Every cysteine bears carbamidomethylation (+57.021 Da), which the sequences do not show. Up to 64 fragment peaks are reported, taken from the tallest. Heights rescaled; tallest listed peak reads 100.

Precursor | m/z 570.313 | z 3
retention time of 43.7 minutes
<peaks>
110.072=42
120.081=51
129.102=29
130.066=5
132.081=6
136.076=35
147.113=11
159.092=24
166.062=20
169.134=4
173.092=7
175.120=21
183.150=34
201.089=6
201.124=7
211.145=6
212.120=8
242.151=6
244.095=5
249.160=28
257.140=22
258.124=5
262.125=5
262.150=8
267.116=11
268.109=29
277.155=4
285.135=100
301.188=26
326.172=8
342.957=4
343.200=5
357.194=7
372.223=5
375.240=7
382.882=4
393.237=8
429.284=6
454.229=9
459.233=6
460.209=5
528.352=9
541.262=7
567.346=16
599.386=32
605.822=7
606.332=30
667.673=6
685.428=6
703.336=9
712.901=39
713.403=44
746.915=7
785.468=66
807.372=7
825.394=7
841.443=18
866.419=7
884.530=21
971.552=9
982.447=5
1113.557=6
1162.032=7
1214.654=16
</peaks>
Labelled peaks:
ion	m/z
b2	285.135
y7	785.468
Imm-F	120.081
y13^2 isotope	713.403
Imm-H	110.072
y13^2	712.901
PL-28 internal	183.150
y6	599.386
y1-18	129.102
y3	301.188
Imm-W	159.092
a2	257.140
y8	884.530
y11	1214.654
y1	147.113
y5	528.352
PLDQ internal	454.229
y7^2	393.237
PLD internal	326.172
b7	825.394
b7-18	807.372
VWA internal	357.194
PLDQS internal	541.262
PL internal	211.145
y4	429.284
DQ internal	244.095
WA internal	258.124
Hits:
1) FHPLDQSVWAVKGPK (0.99)
Modified residues: none | Formula: C81H121N21O20 | Explained intensity: 63% | Species: Homo sapiens | Neutral mass: 1707.917 Da | Order taken from the database: F1-H2, P3-L4, D5-S7, G13-P14

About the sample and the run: Origin (species): Homo sapiens. The fragments were produced by HCD.